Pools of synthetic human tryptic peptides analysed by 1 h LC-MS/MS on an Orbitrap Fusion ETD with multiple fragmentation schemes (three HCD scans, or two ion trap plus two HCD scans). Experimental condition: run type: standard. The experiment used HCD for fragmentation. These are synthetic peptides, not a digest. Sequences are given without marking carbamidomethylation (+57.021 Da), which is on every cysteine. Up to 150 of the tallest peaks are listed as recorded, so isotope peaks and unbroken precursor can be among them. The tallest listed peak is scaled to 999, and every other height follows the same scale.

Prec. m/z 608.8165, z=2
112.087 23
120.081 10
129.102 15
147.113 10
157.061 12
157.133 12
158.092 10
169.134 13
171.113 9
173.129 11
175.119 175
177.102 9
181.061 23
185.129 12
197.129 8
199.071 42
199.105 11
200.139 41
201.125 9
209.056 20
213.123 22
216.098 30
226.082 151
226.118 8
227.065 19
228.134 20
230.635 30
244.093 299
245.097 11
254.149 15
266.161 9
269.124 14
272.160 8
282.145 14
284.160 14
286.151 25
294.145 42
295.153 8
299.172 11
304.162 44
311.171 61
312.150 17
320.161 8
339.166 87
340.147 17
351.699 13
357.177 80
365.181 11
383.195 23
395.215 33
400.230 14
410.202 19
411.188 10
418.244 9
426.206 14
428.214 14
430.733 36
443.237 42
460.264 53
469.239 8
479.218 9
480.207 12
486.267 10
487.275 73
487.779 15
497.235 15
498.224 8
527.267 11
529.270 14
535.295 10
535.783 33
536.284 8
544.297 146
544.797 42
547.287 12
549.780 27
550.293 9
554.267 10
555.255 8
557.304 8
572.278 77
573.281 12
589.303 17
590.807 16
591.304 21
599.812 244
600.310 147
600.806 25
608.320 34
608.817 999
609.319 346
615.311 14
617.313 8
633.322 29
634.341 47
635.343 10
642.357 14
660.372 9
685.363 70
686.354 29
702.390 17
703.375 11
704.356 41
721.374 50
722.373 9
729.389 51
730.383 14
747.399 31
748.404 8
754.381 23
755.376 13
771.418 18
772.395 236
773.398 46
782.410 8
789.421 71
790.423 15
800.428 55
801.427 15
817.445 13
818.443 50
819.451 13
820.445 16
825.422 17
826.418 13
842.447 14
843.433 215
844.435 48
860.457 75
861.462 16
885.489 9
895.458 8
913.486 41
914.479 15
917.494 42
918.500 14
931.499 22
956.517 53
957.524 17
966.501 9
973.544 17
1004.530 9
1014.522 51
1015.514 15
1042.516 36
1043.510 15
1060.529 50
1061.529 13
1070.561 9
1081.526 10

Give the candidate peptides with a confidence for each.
{"ENLASLERER": "99%"}

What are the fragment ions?
112.087 is imm. R-NH3, 157.133 is internal LA-CO, 158.092 is y1-NH3+, 173.129 is internal SL-CO, 175.119 is y1+, 185.129 is internal LA, 200.139 is internal NL-CO, 201.125 is internal SL, 216.098 is a2+, 226.082 is b2-H2O+, 227.065 is b2-NH3+, 228.134 is internal NL, 244.093 is b2+, 245.097 is b2+ isotope, 254.149 is internal LAS-H2O, 272.160 is internal LAS, 286.151 is y2-H2O+, 299.172 is internal NLA, 304.162 is y2+, 339.166 is b3-H2O+, 340.147 is b3-NH3+, 351.699 is y5++, 357.177 is b3+, 395.215 is y6++, 410.202 is b4-H2O+, 411.188 is b4-NH3+, 428.214 is b4+, 430.733 is y7++, 443.237 is y3-NH3+, 460.264 is y3+, 486.267 is internal SLER, 487.275 is y8++, 487.779 is y8++ isotope, 497.235 is b5-H2O+, 498.224 is b5-NH3+, 535.295 is y9-H2O++, 535.783 is y9-NH3++, 536.284 is y9-NH3++ isotope, 544.297 is y9++, 544.797 is y9++ isotope, 572.278 is y4-NH3+, 573.281 is y4-NH3+ isotope, 589.303 is y4+, 599.812 is prec-H2O++, 600.310 is prec-H2O++ isotope, 600.806 is prec-H2O++ 2nd isotope, 608.817 is prec++, 609.319 is prec++ isotope, 685.363 is y5-NH3+, 702.390 is y5+, 771.418 is y6-H2O+, 772.395 is y6-NH3+, 773.398 is y6-NH3+ isotope, 789.421 is y6+, 790.423 is y6+ isotope, 842.447 is y7-H2O+, 843.433 is y7-NH3+, 844.435 is y7-NH3+ isotope, 860.457 is y7+, 861.462 is y7+ isotope, 895.458 is b8-H2O+, 956.517 is y8-NH3+, 957.524 is y8-NH3+ isotope, 973.544 is y8+, 1014.522 is a9+, 1042.516 is b9+, 1070.561 is y9-NH3+

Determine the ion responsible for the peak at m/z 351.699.
The signal at m/z 351.699 is annotated y5++: the last 5 residues (LERER), charge 2+.

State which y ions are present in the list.
y1, y2, y3, y4, y5, y6, y7, y8 and y9.